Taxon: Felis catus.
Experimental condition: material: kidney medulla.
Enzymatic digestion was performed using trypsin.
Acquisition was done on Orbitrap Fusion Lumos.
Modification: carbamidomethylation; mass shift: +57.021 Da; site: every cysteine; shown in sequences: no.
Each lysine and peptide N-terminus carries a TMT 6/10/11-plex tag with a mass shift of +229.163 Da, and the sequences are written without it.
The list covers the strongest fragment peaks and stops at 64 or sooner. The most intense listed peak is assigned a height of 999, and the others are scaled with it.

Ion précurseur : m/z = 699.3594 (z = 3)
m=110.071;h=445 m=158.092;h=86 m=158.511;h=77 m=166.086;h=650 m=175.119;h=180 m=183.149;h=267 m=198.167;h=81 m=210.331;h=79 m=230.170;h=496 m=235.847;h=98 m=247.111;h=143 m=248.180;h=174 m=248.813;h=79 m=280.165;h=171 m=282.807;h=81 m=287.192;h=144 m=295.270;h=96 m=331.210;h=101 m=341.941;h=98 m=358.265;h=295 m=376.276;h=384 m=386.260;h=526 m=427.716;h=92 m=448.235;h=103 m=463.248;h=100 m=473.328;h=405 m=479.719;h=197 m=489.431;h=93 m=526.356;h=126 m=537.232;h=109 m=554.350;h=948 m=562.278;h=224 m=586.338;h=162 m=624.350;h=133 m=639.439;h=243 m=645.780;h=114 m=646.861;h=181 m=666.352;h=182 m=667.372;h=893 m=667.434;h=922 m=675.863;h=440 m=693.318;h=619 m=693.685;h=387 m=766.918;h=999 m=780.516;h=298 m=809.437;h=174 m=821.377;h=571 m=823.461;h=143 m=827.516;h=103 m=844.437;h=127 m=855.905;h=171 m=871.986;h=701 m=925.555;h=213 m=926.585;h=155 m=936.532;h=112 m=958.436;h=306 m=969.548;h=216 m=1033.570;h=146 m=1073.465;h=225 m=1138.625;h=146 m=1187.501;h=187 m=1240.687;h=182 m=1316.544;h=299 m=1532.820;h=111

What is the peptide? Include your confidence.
{"GVPALIENDHQMNCIR": "99%"}

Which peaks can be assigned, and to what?
- y1 +R, 175.12
- y3 +CI, 448.24
- y4 +N, 562.28
- y5 +M, 693.32
- y6 +Q, 821.38
- y7 +H, 958.44
- y7++, 479.72
- y8 +D, 1073.47
- y8++, 537.23
- y9 +N, 1187.50
- y10 +E, 1316.54
- y14++, 855.91
- b1 +G, 287.19
- b2 +V, 386.26
- b4 +PA, 554.35
- b5 +L, 667.43
- b6 +I, 780.52
- b9 +END, 1138.63
- y1-NH3, 158.09
- a2, 358.27
- a4, 526.36
- a5, 639.44
- prec-NH3+++, 693.69
- H immonium, 110.07
- tag ion, 230.17

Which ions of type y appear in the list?
y1, y3, y4, y5, y6, y7, y8, y9, y10 and y14.

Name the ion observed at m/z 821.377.
The signal at m/z 821.377 corresponds to y6, namely the last 6 residues (QMNCIR), charge 1+.

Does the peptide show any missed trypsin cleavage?
No missed sites.